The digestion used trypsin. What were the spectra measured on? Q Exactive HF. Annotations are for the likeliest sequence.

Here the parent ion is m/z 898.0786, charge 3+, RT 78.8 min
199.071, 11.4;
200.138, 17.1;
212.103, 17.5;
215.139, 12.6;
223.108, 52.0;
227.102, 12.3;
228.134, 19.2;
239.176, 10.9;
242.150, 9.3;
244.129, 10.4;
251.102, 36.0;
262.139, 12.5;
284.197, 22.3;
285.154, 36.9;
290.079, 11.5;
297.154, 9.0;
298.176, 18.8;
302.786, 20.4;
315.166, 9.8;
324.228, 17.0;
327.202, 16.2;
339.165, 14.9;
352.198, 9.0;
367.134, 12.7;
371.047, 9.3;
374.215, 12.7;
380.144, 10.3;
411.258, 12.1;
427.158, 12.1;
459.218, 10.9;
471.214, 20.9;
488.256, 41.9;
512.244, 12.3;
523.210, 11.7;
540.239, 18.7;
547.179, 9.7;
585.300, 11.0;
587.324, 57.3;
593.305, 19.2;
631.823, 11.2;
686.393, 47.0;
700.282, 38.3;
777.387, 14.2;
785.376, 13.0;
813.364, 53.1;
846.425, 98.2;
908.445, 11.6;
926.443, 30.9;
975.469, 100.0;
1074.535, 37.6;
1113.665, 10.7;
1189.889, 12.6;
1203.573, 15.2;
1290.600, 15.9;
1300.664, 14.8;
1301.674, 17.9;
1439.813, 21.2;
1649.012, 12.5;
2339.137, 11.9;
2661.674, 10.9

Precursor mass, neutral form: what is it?
2691.214 Da, where the mass equals 3 times (m/z − 1.00728).

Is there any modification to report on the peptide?
Yes, it has carbamidomethylation on C8 and carbamidomethylation on C16.

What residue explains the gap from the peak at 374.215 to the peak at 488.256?
The distance between the peaks is 114.041, which fits the residue mass of asparagine (N), 114.043.

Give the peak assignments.
374.215 (y3 +AQR), 488.256 (y4 +N), 587.324 (y5 +V), 686.393 (y6 +V), 846.425 (y7 +C(cam)), 975.469 (y8 +E), 1074.535 (y9 +V), 1203.573 (y10 +E), 1290.600 (y11 +S), 471.214 (b3 +FWH), 700.282 (b5 +ND), 813.364 (b6 +I), 926.443 (b7 +I), 227.102 (b3-H2O++), 908.445 (b7-H2O), 785.376 (a6), 285.154 (internal-VNA), 290.079 (internal-EC(cam)), 367.134 (internal-HND)

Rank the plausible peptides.
FWHNDIIC(cam)TTNSEVEC(cam)VVNAQR
Est. probability: 99%
Also possible: nothing close

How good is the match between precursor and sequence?
Compared with the calculated m/z (898.0796), the error amounts to -1.1 ppm.

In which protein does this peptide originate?
Transcription elongation factor SPT6 (SPT6, P23615), residues 1145 to 1166.